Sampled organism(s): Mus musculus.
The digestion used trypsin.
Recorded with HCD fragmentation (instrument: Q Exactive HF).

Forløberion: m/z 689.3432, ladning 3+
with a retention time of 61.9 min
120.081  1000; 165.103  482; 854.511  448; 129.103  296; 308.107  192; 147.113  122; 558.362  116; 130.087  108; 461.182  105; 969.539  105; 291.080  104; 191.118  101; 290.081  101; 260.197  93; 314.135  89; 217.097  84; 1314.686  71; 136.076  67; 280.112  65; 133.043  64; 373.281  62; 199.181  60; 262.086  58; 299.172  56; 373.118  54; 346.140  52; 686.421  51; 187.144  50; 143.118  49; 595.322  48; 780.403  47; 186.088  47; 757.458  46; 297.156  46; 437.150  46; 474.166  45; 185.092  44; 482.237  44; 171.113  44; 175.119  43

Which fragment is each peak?
mz,ion
120.08,imm(F)
129.10,y1-H2O
130.09,y1-NH3
133.04,imm(C(cam))
143.12,IG-CO internal
147.11,y1
171.11,IG internal
186.09,QG internal
187.14,y3++
260.20,y2
262.09,C[Carbamidomethyl]E-CO internal
280.11,a2
290.08,C[Carbamidomethyl]E internal
297.16,PAQ internal
299.17,GQL internal
308.11,b2
373.28,y3
437.15,b3
461.18,GC[Carbamidomethyl]KD internal
482.24,PAQGQ internal
558.36,y5
595.32,PAQGQL internal
686.42,y6
757.46,y7
854.51,y8
969.54,y9
1314.69,y12

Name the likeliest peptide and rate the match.
FC[Carbamidomethyl]ETTIGC[Carbamidomethyl]KDPAQGQLLK
Conf.: 99%

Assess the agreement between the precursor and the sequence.
Theory gives m/z 689.3397; the error is then +5.1 ppm.

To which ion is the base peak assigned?
The ion at m/z 120.081 is imm(F), corresponding to the immonium ion of phenylalanine.

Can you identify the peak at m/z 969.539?
The peak at m/z 969.539 belongs to y9, i.e. the last 9 residues (DPAQGQLLK), charge 1+.